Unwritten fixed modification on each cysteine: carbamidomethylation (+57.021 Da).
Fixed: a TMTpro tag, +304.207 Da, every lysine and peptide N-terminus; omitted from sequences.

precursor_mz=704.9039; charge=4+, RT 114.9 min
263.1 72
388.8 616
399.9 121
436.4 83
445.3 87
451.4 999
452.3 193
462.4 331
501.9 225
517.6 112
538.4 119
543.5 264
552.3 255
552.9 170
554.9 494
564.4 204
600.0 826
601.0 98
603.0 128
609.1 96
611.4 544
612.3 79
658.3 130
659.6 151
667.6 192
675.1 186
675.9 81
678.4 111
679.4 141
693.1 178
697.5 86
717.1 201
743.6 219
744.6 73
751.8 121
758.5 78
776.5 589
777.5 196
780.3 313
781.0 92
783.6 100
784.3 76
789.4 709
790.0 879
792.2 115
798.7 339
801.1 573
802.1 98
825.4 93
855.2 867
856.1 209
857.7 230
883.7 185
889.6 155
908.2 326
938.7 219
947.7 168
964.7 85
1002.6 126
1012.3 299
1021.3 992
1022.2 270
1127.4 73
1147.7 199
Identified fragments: y1 at 451.4, y2 at 564.4, y3 at 679.4, y5 2+ at 462.4, y7 2+ at 554.9, y8 2+ at 611.4, y9 2+ at 693.1, y10 2+ at 743.6, y11 2+ at 801.1, y12 2+ at 857.7, y13 2+ at 908.2, y14 2+ at 964.7, b6 at 889.6, b7 at 1002.6, b11 2+ at 717.1, b12 2+ at 798.7, b13 2+ at 855.2, b14 2+ at 883.7, b15 2+ at 947.7, b18 2+ at 1127.4, b12-H2O 2+ at 789.4, b15-H2O 2+ at 938.7, y4 2+ or b5 2+ at 388.8, y4 or b5 at 776.5, b16-H2O 2+ or y15-H2O 2+ at 1012.3, y15 2+ or b16 2+ at 1021.3, y1 M+1 at 452.3
Candidate: LVDGSLLTLDTYLGQFPDIK
ID confidence: 0.99
Modified residues: only the fixed ones
Elemental formula: C118[13C]14H212N24[15N]4O38
Error: -0.1 ppm
Intensity explained: 60%
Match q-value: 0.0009
Organism: Homo sapiens
Residues whose order the peaks leave open: L1-L6, F16-P17

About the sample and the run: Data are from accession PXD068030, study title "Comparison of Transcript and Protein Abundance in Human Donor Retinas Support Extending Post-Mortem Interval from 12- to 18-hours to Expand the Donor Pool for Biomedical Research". Species sampled: Homo sapiens. The sample: material: retina (macular punch inferior to fovea); mixed in multiplex: post-mortem interval 12 h and 18 h, 7 donors; fraction: high pH fraction 33% acetonitrile. Digestion enzyme: trypsin. Instrument: Orbitrap Eclipse (fragmentation by CID). Fragment m/z values are accurate only to about 0.5.